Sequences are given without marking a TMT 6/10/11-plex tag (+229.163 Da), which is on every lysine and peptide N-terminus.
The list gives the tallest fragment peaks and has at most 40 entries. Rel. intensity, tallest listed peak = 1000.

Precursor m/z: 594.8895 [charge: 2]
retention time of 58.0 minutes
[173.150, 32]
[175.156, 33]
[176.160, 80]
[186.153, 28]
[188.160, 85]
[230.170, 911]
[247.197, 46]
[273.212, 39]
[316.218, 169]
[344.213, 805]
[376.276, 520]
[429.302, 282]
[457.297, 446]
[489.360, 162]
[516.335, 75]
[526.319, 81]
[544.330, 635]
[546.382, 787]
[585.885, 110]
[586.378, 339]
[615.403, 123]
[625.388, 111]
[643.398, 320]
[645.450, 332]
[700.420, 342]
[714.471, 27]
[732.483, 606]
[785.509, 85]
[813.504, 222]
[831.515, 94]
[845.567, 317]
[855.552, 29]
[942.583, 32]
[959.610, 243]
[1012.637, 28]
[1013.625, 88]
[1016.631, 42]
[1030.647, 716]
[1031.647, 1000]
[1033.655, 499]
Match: NLSVGLK 99%
PTMs: only the fixed ones
Formula: C48[13C]8H99N11[15N]2O14
Theoretical neutral mass: 1187.7644 Da
Share of listed intensity explained: 71%
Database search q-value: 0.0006
Residues whose order the peaks leave open: none
Assignments: 230.17 cleaved tag, 316.22 a(1), 344.21 b(1), 376.28 y(1), 429.30 a(2), 457.30 b(2), 489.36 y(2), 516.34 a(3), 526.32 b(3)-H2O, 544.33 b(3), 546.38 y(3), 585.89 precursor-H2O++, 586.38 precursor-NH3++, 615.40 a(4), 625.39 b(4)-H2O, 643.40 b(4), 645.45 y(4), 700.42 b(5), 714.47 y(5)-H2O, 732.48 y(5), 785.51 a(6), 813.50 b(6), 845.57 y(6)

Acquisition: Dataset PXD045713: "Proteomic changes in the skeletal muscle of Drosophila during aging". This one is from Drosophila melanogaster. Conditions of this sample: run type: fraction series; strain: w1118; material: thorax (skeletal muscle), male; mixed conditions: age 1 week and 8 weeks; fraction: 6. The sample was digested using trypsin. Mass spectrometer Orbitrap Fusion, fragmentation HCD.